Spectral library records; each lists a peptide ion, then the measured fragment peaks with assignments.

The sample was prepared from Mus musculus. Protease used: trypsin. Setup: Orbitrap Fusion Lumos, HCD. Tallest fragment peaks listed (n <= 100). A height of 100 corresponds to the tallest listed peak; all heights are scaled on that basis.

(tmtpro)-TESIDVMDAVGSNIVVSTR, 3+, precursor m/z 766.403
102.055 Th, 7 [imm E]
103.282 Th, 3
104.053 Th, 8 [imm M]
106.294 Th, 3
115.233 Th, 4
120.081 Th, 4
140.643 Th, 4
142.014 Th, 4
158.964 Th, 10
159.092 Th, 5
169.056 Th, 6
174.107 Th, 5
175.119 Th, 18 [y(1)]
178.262 Th, 100
187.107 Th, 6
204.594 Th, 5
210.026 Th, 7
211.482 Th, 4
215.103 Th, 5
219.081 Th, 5
224.058 Th, 4
224.995 Th, 6
229.119 Th, 5
230.170 Th, 5
247.075 Th, 9
247.126 Th, 9
256.381 Th, 6
262.818 Th, 5
268.745 Th, 5
269.128 Th, 9
275.122 Th, 16
276.167 Th, 6 [y(2)]
288.203 Th, 11
303.116 Th, 9
304.165 Th, 5
305.215 Th, 13 [whole tag]
316.152 Th, 5 [internal-SID]
318.111 Th, 6 [internal-MDA]
323.227 Th, 7
346.144 Th, 7 [internal-DVM]
352.562 Th, 6
363.199 Th, 15 [y(3)]
384.613 Th, 5
388.288 Th, 13
389.188 Th, 6
406.263 Th, 6 [b(1)]
426.229 Th, 9
451.322 Th, 9
462.266 Th, 9 [y(4)]
475.263 Th, 6
475.764 Th, 9
490.294 Th, 6
535.307 Th, 11 [b(2)]
548.336 Th, 10
561.333 Th, 24 [y(5)]
604.325 Th, 11 [b(3)-H2O]
618.359 Th, 9
622.339 Th, 19 [b(3)]
664.443 Th, 6
676.347 Th, 7
678.864 Th, 8
733.732 Th, 11
735.420 Th, 11 [b(4)]
747.393 Th, 8
775.413 Th, 10
789.468 Th, 6
832.486 Th, 7
850.447 Th, 83 [b(5)]
875.494 Th, 7 [y(8)]
932.517 Th, 43 [y(9)]
945.461 Th, 10
949.516 Th, 20 [b(6)]
1006.599 Th, 11
1013.534 Th, 12
1022.526 Th, 13
1031.582 Th, 20 [y(10)]
1050.560 Th, 9
1102.620 Th, 9 [y(11)]
1106.541 Th, 8
1137.638 Th, 10
1218.661 Th, 8
1349.701 Th, 8
1350.686 Th, 8
Confidence in the match: confident, 99%

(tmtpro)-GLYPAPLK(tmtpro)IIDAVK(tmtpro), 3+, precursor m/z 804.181
110.071 Th, 8
120.080 Th, 8
136.075 Th, 6 [imm Y]
169.097 Th, 5 [internal-PA]
175.118 Th, 4
176.159 Th, 5
178.166 Th, 4
178.257 Th, 37
178.267 Th, 11
183.149 Th, 4 [internal-PL-CO]
184.073 Th, 4
211.144 Th, 5 [internal-PL]
230.171 Th, 37
232.177 Th, 8
233.180 Th, 10
293.194 Th, 4
305.215 Th, 30 [whole tag]
323.226 Th, 16
362.236 Th, 22 [b(1)]
388.288 Th, 14
440.284 Th, 6
447.324 Th, 15 [a(2)]
451.253 Th, 4
451.321 Th, 69 [y(1)]
452.264 Th, 4
474.316 Th, 4
475.321 Th, 59 [b(2)]
548.375 Th, 4
550.389 Th, 20 [y(2)]
569.324 Th, 5
578.326 Th, 4
610.389 Th, 23 [a(3)]
620.424 Th, 6
621.427 Th, 61 [y(3)]
637.383 Th, 11
638.385 Th, 100 [b(3)]
643.448 Th, 7 [internal-PLK(tmtpro)]
682.410 Th, 9
697.965 Th, 6 [y(7)^2]
710.963 Th, 7
724.465 Th, 10
724.962 Th, 41 [b(8)^2]
735.442 Th, 9 [b(4)]
736.453 Th, 32 [y(4)]
754.969 Th, 5
756.534 Th, 6 [internal-PLK(tmtpro)I]
767.508 Th, 5
778.482 Th, 11 [a(5)]
781.502 Th, 29 [b(9)^2]
782.483 Th, 6
806.473 Th, 45 [b(5)]
807.487 Th, 4
808.025 Th, 4
811.539 Th, 9 [internal-PAPLK(tmtpro)]
838.047 Th, 11 [b(10)^2]
848.540 Th, 4
849.540 Th, 28 [y(5)]
869.609 Th, 4
887.081 Th, 48 [y(11)^2]
895.064 Th, 6
895.559 Th, 38 [b(11)^2]
924.626 Th, 10 [internal-PAPLK(tmtpro)I]
931.077 Th, 12 [b(12)^2]
962.623 Th, 23 [y(6)]
968.614 Th, 8 [y(12)^2]
980.612 Th, 12 [b(13)^2]
984.640 Th, 16 [internal-PLK(tmtpro)IID]
994.613 Th, 4
1016.617 Th, 7 [b(7)]
1037.707 Th, 5
1053.661 Th, 7
1087.685 Th, 4
1091.188 Th, 9
1117.694 Th, 5
1125.699 Th, 29
1126.705 Th, 87
1145.461 Th, 4
1152.740 Th, 15
1154.750 Th, 5
1217.770 Th, 4
1234.784 Th, 4
1236.796 Th, 6
1288.812 Th, 6
1290.792 Th, 12
1322.846 Th, 8
1375.887 Th, 5
1394.934 Th, 5 [y(7)]
1403.882 Th, 7
1407.596 Th, 4
1444.919 Th, 7
1446.938 Th, 15
1516.955 Th, 6
1605.058 Th, 9 [y(9)]
1613.008 Th, 6
1615.023 Th, 16
1631.980 Th, 17
1703.011 Th, 4
1705.253 Th, 5
1773.144 Th, 8 [y(11)]
1802.094 Th, 7
Confidence in the match: confident, 99%

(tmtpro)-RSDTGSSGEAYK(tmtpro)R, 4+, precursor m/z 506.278
102.055 Th, 4 [imm E]
112.087 Th, 4 [imm R-NH3]
136.076 Th, 16 [imm Y]
149.045 Th, 5
167.055 Th, 8
175.119 Th, 30 [y(1)]
178.256 Th, 16
178.266 Th, 10
210.025 Th, 5
230.170 Th, 6
231.161 Th, 5 [b(1)^2]
262.151 Th, 4
283.190 Th, 4
283.683 Th, 10
296.198 Th, 7
299.062 Th, 8
300.063 Th, 10
301.059 Th, 8
302.059 Th, 9
305.215 Th, 10 [whole tag]
310.042 Th, 11
311.137 Th, 4
312.036 Th, 9
331.690 Th, 4
332.191 Th, 68 [b(3)^2]
339.983 Th, 4
344.878 Th, 5
384.010 Th, 8
388.288 Th, 9
401.985 Th, 8
418.033 Th, 8
418.996 Th, 9
419.995 Th, 35
421.264 Th, 23 [y(4)^2]
442.278 Th, 7
444.288 Th, 5
460.008 Th, 5
484.913 Th, 4
498.256 Th, 5 [b(7)^2]
501.775 Th, 9 [prec-H2O^4]
502.024 Th, 5 [prec-NH3^4]
508.257 Th, 4
509.253 Th, 7
514.298 Th, 7 [y(6)^2]
526.770 Th, 12 [b(8)^2]
557.811 Th, 11 [y(7)^2]
568.322 Th, 15
577.293 Th, 14
590.396 Th, 9 [y(2)-NH3]
591.291 Th, 33 [b(9)^2]
598.311 Th, 7
601.331 Th, 9 [y(8)^2]
607.321 Th, 4
608.651 Th, 4
611.314 Th, 4
612.809 Th, 4
615.316 Th, 4
615.648 Th, 10
616.660 Th, 14 [b(12)^3]
617.320 Th, 19
620.988 Th, 4
621.322 Th, 50 [y(9)-NH3^2]
621.656 Th, 67
622.995 Th, 79
623.328 Th, 100
626.810 Th, 17 [b(10)^2]
629.839 Th, 19 [y(9)^2]
630.987 Th, 5
631.321 Th, 9
632.659 Th, 10
646.347 Th, 9 [b(3)-NH3]
680.363 Th, 30 [y(10)^2]
708.341 Th, 4 [b(11)^2]
737.876 Th, 4 [y(11)^2]
750.401 Th, 4
753.458 Th, 4 [y(3)-NH3]
781.395 Th, 6 [y(12)^2]
804.420 Th, 4 [b(5)-NH3]
833.909 Th, 4
842.403 Th, 4
842.903 Th, 6
844.909 Th, 5
846.410 Th, 5
846.920 Th, 8
848.420 Th, 9
851.414 Th, 25
853.423 Th, 13
854.418 Th, 13
855.419 Th, 19
856.427 Th, 20
857.428 Th, 32
865.909 Th, 6
866.412 Th, 7
869.425 Th, 9
871.423 Th, 8
1181.566 Th, 4 [b(9)]
1199.591 Th, 6
1200.580 Th, 5
1203.597 Th, 6
1205.602 Th, 8
Confidence in the match: confident, 99%